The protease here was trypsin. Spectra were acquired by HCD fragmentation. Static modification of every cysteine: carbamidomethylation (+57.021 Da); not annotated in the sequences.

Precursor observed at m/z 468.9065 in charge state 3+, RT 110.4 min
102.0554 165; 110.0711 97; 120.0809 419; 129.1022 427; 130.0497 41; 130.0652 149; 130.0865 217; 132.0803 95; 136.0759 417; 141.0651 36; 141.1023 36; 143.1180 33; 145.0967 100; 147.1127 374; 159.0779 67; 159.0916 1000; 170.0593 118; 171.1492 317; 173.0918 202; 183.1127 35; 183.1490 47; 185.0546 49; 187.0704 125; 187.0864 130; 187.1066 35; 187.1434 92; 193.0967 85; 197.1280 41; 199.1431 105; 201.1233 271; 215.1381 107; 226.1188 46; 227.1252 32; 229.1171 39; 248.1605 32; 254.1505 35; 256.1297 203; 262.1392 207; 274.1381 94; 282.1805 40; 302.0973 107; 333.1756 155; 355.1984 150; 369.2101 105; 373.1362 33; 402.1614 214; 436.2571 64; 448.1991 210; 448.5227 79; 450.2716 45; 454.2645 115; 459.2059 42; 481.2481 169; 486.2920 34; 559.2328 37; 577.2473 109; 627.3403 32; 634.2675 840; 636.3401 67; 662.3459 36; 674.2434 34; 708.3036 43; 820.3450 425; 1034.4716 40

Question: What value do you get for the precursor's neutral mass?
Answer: It comes to 1403.698 Da, via (m/z − 1.00728) × 3.

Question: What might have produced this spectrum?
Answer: VVTATLWGEDADK
Confidence: high, 99%

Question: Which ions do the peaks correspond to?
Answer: 159.0916 (imm. W); 634.2675 (y(6)); 129.1022 (y(1)-H2O); 820.3450 (y(7)); 147.1127 (y(1)); 171.1492 (a(2)); 201.1233 (internal VT); 130.0865 (y(1)-NH3); 402.1614 (y(7)-NH3++); 448.1991 (y(4)); 262.1392 (y(2)); 256.1297 (internal TAT-H2O); 173.0918 (internal TA); 102.0554 (imm. E); 333.1756 (y(3)); 187.0704 (internal GE); 454.2645 (b(5)-H2O); 577.2473 (y(5)); 302.0973 (internal GED); 215.1381 (internal TL); 199.1431 (b(2)); 145.0967 (internal TA-CO); 274.1381 (internal TAT); 187.1434 (internal TL-CO); 159.0779 (internal GE-CO); 197.1280 (internal TL-H2O); 282.1805 (b(3)-H2O); 1034.4716 (y(9)); 559.2328 (y(5)-H2O); 183.1127 (internal VT-H2O); 373.1362 (internal GEDA)

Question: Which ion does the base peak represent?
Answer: The m/z 159.0916 peak is imm. W, meaning the immonium ion of tryptophan.

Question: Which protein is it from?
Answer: Replication protein A 70 kDa DNA-binding subunit (RPA1, P27694), residues 355 to 367.

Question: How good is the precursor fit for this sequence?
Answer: The calculated m/z comes out at 468.9050, for an error of +3.1 ppm.